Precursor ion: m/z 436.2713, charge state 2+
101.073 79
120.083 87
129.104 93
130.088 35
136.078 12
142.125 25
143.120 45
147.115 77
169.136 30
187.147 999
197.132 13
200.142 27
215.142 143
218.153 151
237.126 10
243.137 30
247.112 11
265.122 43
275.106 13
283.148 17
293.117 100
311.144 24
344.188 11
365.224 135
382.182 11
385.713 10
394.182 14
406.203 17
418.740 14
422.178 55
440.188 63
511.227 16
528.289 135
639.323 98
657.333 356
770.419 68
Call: GVEVVQLK, probability 0.60; or other, probability 0.40
Neutral mass: 870.528 Da
Matched peaks: a2 (129.104), y1 (147.115), y1-NH3 (130.088)

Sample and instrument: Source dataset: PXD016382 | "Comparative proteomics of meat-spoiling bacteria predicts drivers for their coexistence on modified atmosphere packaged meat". Recorded for this sample: material: bacterial cells; medium: meat simulation medium; time: exponential growth phase. Digest: trypsin. The instrument was Q Exactive HF-X, and the fragmentation method was HCD.